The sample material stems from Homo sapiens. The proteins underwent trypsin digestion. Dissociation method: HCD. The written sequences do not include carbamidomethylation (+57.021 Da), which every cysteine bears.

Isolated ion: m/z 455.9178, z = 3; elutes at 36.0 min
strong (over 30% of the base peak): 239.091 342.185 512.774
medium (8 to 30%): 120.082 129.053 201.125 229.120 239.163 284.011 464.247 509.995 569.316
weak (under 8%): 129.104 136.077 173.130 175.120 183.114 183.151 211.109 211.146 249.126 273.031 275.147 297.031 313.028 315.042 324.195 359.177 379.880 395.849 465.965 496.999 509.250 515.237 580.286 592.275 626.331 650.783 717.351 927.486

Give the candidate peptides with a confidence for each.
EVLPPIHAYGNR
Confidence in the match: firm, 99%
Other contenders: none

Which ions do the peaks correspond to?
136.077 Imm-Y
175.120 y(1)
183.151 internal LP-CO
201.125 a(2)
211.109 b(2)-H2O
211.146 internal LP
229.120 b(2)
324.195 b(3)-H2O
342.185 y(9)+++
359.177 y(6)++
379.880 y(10)+++
464.247 y(8)++
509.250 y(4)
512.774 y(9)++
569.316 y(10)++
580.286 y(5)
717.351 y(6)
927.486 y(8)